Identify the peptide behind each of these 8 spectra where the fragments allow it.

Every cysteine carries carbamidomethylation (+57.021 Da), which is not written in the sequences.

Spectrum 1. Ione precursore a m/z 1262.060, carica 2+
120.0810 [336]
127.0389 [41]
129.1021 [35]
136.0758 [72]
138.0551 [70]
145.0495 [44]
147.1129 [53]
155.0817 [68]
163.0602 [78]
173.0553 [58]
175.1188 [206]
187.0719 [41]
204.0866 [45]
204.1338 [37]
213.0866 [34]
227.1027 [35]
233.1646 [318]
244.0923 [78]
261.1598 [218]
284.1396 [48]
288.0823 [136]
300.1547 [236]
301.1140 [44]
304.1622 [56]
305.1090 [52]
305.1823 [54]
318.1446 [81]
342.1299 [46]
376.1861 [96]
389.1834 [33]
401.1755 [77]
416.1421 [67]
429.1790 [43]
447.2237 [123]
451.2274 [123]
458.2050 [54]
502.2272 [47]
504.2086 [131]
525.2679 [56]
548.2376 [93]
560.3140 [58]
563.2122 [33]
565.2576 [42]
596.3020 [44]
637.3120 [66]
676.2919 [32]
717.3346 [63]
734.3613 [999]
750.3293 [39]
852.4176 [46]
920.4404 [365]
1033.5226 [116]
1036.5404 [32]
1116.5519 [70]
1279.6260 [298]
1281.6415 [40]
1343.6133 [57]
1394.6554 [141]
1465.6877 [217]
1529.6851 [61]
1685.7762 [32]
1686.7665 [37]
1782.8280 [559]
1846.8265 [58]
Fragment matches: y1 +R 175.1188 | y2 +E 304.1622 | y3 +F 451.2274 | y4 +W 637.3120 | y5 +P 734.3613 | y6 +W 920.4404 | y7 +I 1033.5226 | y9 +YM(ox) 1343.6133 | y11 +AD 1529.6851 | y14 +PGY 1846.8265 | b2 +FL 261.1598 | b3 +D 376.1861 | b5 +GD 548.2376 | b6 +Q 676.2919 | y5-NH3 717.3346 | y9-CH4SO 1279.6260 | y10-CH4SO 1394.6554 | y11-CH4SO 1465.6877 | y13-CH4SO 1685.7762 | y14-CH4SO 1782.8280 | a2 233.1646 | int(PG) 155.0817 | int(DG) 173.0553 | int(AD) 187.0719 | int(DQ) 244.0923 | int(WP) 284.1396 | int(DGD) 288.0823 | int(GDQ) 301.1140 | int(PGY) 318.1446 | int(PGYA) 389.1834 | int(DGDQ) 416.1421 | int(PGYAD) 504.2086 | imm F 120.0810 | imm Y 136.0758 | y13-CH4SO 13C 1686.7665
Ranked matches:
  FLDGDQPGYADYM(ox)IWPWFER isolated at M+1 (confidence 99%)

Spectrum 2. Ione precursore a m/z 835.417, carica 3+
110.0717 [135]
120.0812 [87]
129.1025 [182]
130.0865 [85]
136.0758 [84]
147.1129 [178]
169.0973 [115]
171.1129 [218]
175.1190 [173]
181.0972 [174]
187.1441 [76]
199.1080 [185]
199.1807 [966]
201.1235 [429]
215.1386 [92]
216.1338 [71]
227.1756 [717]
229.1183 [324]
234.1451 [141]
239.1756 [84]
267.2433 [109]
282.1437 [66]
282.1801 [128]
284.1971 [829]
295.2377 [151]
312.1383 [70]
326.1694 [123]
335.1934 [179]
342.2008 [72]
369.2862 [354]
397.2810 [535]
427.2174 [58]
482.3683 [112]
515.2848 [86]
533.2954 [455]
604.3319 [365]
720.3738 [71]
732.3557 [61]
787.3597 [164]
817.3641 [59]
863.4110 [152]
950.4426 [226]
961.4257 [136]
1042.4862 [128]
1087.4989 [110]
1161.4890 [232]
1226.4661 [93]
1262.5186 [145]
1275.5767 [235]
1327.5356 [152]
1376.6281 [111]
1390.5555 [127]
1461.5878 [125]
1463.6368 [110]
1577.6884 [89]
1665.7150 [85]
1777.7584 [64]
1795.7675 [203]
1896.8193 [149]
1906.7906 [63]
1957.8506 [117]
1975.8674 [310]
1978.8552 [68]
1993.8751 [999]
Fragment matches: y1 +K 147.1129 | y2 +S 234.1451 | y3 +T 335.1934 | y5 +PT 533.2954 | y6 +A 604.3319 | y9 +GSD 863.4110 | y10 +S 950.4426 | y11 +H 1087.4989 | y13 +ST 1275.5767 | y14 +T 1376.6281 | y16 +NS 1577.6884 | y18 +MS 1795.7675 | y19 +T 1896.8193 | y20 +P 1993.8751 | b2 +II 227.1756 | b4 +LG 397.2810 | y1-H2O 129.1025 | y1-NH3 130.0865 | y2-H2O 216.1338 | y5-H2O 515.2848 | y18-H2O 1777.7584 | y20-H2O 1975.8674 | a2 199.1807 | a4 369.2862 | int(AP) 169.0973 | int(LG) 171.1129 | int(PT-H2O) 181.0972 | int(PT) 199.1080 | int(ILG) 284.1971 | imm H 110.0717
Ranked matches:
  IILGLPTMSNSTSTHSGSDAPTTSK isolated at M+1 (confidence 98%)

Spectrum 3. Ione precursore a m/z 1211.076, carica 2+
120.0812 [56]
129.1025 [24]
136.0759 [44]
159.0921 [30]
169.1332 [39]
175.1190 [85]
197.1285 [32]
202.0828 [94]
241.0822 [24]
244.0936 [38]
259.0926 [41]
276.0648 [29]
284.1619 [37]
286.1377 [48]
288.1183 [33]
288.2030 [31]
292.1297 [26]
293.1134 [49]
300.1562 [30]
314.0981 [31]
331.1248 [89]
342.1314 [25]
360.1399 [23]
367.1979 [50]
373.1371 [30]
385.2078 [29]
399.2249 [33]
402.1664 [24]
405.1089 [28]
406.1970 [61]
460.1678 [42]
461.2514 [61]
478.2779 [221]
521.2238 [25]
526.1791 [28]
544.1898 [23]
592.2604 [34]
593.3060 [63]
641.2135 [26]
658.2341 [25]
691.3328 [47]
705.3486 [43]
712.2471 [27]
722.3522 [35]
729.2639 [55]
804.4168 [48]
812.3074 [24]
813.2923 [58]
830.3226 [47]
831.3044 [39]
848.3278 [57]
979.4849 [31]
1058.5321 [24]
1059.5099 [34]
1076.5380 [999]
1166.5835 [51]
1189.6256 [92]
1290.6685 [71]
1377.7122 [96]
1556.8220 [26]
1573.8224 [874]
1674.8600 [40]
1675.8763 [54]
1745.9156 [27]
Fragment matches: y1 +R 175.1190 | y2 +L 288.2030 | y3 +W(kyn) 478.2779 | y4 +D 593.3060 | y5 +E 722.3522 | y8 +GTV 979.4849 | y9 +P 1076.5380 | y10 +I 1189.6256 | y11 +T 1290.6685 | y12 +S 1377.7122 | y14 +PV 1573.8224 | y15 +T 1674.8600 | y16 +A 1745.9156 | b2 +SN 202.0828 | b3 +E 331.1248 | b4 +E 460.1678 | b8 848.3278 | y3-NH3 461.2514 | y9-H2O 1058.5321 | y9-NH3 1059.5099 | b3-NH3 314.0981 | b5-NH3 544.1898 | b6-H2O 658.2341 | b7-H2O 729.2639 | b8-H2O 830.3226 | b8-NH3 831.3044 | int(PV-CO) 169.1332 | int(PV) 197.1285 | int(EE-H2O) 241.0822 | int(NE) 244.0936 | int(EE) 259.0926 | int(PVS) 284.1619 | int(TDA) 288.1183 | int(EET-H2O) 342.1314 | int(EET) 360.1399 | int(NEE) 373.1371 | int(TPVS) 385.2078 | int(STIP) 399.2249 | imm W 159.0921 | y15 13C 1675.8763
Ranked matches:
  SNEETDATPVSTIPGTVEDW(kyn)LR (confidence 90%)

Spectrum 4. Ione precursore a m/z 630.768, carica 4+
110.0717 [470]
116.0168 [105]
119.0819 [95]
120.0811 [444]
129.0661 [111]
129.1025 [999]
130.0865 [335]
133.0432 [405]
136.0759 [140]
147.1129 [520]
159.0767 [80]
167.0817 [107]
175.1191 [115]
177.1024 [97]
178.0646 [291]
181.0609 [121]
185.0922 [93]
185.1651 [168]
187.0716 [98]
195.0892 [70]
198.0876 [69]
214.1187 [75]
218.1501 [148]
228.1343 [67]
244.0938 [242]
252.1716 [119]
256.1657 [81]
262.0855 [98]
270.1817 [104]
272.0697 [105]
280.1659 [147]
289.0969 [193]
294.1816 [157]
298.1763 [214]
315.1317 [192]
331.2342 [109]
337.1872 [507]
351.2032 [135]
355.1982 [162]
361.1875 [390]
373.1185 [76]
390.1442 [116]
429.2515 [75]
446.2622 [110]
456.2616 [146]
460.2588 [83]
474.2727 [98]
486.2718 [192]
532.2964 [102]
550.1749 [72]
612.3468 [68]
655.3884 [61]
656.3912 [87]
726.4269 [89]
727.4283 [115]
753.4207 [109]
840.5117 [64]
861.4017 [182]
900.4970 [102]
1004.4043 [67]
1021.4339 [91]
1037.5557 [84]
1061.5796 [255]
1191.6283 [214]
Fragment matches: y1 +K 147.1129 | y2 +A 218.1501 | y3 +L 331.2342 | y4 +D 446.2622 | y7 +GHI 753.4207 | y8 +F 900.4970 | y9 +H 1037.5557 | y11 +PG 1191.6283 | b2 +CQ 289.0969 | b3 +T 390.1442 | b4 +C 550.1749 | y1-H2O 129.1025 | y1-NH3 130.0865 | b2-NH3 272.0697 | b3-NH3 373.1185 | a1 133.0432 | imm H 110.0717 | imm F 120.0811
Ranked matches:
  CQTCAGNM(ox)TECPGHFGHIDLAK (confidence 98%)

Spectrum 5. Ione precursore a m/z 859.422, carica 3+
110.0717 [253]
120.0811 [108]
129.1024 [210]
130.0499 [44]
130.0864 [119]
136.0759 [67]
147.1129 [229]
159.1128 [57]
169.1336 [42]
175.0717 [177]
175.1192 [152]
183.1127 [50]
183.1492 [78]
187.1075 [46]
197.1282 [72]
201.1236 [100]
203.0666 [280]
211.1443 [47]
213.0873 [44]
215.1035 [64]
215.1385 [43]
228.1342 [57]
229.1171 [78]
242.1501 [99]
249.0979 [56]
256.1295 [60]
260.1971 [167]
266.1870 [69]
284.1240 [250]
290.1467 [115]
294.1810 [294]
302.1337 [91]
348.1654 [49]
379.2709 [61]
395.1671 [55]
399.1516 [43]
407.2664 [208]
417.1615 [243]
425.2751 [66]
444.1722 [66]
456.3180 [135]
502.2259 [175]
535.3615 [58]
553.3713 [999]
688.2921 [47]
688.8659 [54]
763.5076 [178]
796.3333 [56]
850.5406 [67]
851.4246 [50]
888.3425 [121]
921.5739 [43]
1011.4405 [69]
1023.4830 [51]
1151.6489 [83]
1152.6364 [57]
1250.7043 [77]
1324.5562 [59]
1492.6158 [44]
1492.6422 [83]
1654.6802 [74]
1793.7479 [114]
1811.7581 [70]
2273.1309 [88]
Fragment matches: y1 +K 147.1129 | y2 +I 260.1971 | y4 +PV 456.3180 | y5 +P 553.3713 | y7 +PL 763.5076 | y8 +S 850.5406 | y9 +A 921.5739 | y12 +VDD 1250.7043 | y21 2273.1309 | b2 +DS 203.0666 | b3 +V 302.1337 | b4 +D 417.1615 | b12 1324.5562 | b17 1811.7581 | b19^2+ +PL 1011.4405 | y1-H2O 129.1024 | y1-NH3 130.0864 | b3-H2O 284.1240 | b4-H2O 399.1516 | b17-H2O 1793.7479 | a2 175.0717 | int(SV-CO) 159.1128 | int(PV-CO) 169.1336 | int(PL-CO) 183.1492 | int(SV) 187.1075 | int(PV) 197.1282 | int(DL-CO) 201.1236 | int(PL) 211.1443 | int(VD) 215.1035 | int(LN) 228.1342 | int(DL) 229.1171 | int(ASP) 256.1295 | int(PPV) 294.1810 | int(LPPV) 407.2664 | imm H 110.0717
Ranked matches:
  DSVDLNSSHTMHVDDASPLPPVIK isolated at M+2 (confidence 99%)

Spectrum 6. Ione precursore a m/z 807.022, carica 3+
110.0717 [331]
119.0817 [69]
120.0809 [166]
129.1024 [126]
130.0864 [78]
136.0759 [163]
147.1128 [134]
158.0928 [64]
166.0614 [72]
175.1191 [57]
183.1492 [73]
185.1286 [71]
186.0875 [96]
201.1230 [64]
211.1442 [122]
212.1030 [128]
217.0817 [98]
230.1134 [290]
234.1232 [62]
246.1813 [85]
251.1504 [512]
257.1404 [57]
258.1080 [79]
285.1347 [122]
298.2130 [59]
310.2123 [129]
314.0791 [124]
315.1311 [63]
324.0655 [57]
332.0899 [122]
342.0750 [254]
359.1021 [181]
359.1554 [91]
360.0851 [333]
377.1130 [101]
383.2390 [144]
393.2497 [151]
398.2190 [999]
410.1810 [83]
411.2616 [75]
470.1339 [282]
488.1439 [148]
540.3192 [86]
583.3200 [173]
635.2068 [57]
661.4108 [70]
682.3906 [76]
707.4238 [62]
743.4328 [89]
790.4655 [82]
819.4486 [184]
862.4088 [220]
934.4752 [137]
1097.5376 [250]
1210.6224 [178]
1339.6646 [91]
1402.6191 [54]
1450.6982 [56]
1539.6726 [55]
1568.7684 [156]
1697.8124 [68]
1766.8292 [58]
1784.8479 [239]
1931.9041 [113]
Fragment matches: y1 +K 147.1128 | y2 +V 246.1813 | y3 +H 383.2390 | y5 +AE 583.3200 | y6 +V 682.3906 | y7 +H 819.4486 | y8 +D 934.4752 | y9 +Y 1097.5376 | y10 +L 1210.6224 | y11 +E 1339.6646 | y13 +TQ 1568.7684 | y14 +E 1697.8124 | y15 +S 1784.8479 | y16 +F 1931.9041 | b3 +CDT 377.1130 | b4 +Q(-nh3) 488.1439 | b5 +F 635.2068 | y1-H2O 129.1024 | y1-NH3 130.0864 | y12-NH3 1450.6982 | y15-H2O 1766.8292 | b3-H2O 359.1021 | b4-H2O 470.1339 | int(TQ-H2O) 212.1030 | int(DT) 217.0817 | int(TQ) 230.1134 | int(QE) 258.1080 | int(ETQ) 359.1554 | imm H 110.0717 | imm F 120.0809 | imm Y 136.0759
Ranked matches:
  CDTQ(-nh3)FSETQELYDHVAEHVK (confidence 75%)
  other (confidence 25%)

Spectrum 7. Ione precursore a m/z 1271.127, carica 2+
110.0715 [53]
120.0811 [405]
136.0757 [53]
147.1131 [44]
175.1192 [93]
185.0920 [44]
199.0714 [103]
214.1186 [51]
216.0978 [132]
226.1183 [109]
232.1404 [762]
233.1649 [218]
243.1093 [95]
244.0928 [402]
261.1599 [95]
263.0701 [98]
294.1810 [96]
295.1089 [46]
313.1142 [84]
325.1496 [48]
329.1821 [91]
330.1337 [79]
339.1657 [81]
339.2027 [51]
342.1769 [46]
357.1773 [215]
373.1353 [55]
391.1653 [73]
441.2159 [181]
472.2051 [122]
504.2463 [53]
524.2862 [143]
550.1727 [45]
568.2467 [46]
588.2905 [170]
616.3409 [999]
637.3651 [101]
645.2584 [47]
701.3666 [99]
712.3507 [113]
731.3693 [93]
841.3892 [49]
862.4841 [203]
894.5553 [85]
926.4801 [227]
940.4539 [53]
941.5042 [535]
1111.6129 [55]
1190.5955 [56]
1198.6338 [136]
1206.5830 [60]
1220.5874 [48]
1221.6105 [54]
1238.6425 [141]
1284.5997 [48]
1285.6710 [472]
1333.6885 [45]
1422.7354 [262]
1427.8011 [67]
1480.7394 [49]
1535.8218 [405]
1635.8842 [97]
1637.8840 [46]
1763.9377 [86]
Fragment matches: y1 +R 175.1192 | y2 +G 232.1404 | y6 616.3409 | y7 +D 731.3693 | y9 +PI 941.5042 | y11 +GL 1111.6129 | y12 +S 1198.6338 | y13 +S 1285.6710 | y14 +H 1422.7354 | y15 +L 1535.8218 | y17 +EV 1763.9377 | b2 +DM(ox) 263.0701 | b2-CH4SO 199.0714 | b6-H2O 645.2584 | b7-CH4SO 712.3507 | b8-CH4SO 841.3892 | imm H 110.0715
Ranked matches:
  DM(ox)ADTLLEVLHSSGLPIDGVLDGR isolated at M+2 (confidence 90%)

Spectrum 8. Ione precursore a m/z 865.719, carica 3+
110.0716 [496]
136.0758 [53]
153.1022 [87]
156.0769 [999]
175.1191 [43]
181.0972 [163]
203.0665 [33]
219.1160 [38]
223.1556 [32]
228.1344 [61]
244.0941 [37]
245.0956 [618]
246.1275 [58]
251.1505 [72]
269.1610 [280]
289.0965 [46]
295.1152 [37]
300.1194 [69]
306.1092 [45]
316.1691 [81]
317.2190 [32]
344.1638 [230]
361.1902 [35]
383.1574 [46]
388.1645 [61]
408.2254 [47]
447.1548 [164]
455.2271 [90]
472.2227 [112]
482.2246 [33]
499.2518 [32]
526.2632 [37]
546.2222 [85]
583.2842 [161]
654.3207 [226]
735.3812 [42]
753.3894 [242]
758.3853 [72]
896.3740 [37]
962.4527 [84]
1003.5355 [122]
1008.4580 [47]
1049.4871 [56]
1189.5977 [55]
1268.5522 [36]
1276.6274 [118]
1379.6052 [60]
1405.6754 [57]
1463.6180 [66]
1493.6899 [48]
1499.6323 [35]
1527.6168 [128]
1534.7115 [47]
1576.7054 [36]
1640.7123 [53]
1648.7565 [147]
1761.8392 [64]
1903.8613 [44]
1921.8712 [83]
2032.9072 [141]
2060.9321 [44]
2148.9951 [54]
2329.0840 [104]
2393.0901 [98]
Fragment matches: y1 +H 156.0769 | y2 +L 269.1610 | y4 +GE 455.2271 | y5 +A 526.2632 | y6 +G 583.2842 | y7 +A 654.3207 | y8 +V 753.3894 | y10 +HI 1003.5355 | y12 +GE 1189.5977 | y13 +S 1276.6274 | y14 +E 1405.6754 | y15 +E 1534.7115 | y16 +N 1648.7565 | y17 +I 1761.8392 | y18 +C 1921.8712 | y20 +VQ 2148.9951 | y22 +PM(ox) 2393.0901 | b2 +SD 203.0665 | b3 +P 300.1194 | b4 +M(ox) 447.1548 | b5 +V 546.2222 | y2-H2O 251.1505 | y8-H2O 735.3812 | y18-H2O 1903.8613 | y19-NH3 2032.9072 | y22-CH4SO 2329.0840 | b4-CH4SO 383.1574 | b5-CH4SO 482.2246 | int(VQ) 228.1344 | int(NE) 244.0941 | int(PM(ox)) 245.0956 | int(QC) 289.0965 | int(PM(ox)V) 344.1638 | int(VQC) 388.1645 | int(PM(ox)VQ) 472.2227 | imm H 110.0716
Ranked matches:
  SDPM(ox)VQCINEESGEHIVAGAGELH (confidence 99%)
Peptide ends: one end was not made by the enzyme

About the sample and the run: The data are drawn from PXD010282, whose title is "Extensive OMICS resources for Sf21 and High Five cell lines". Organisms in this study: Spodoptera frugiperda and Trichoplusia ni. Proteins were subjected to digestion with trypsin. Note that fragments of known charge are reported as if singly charged.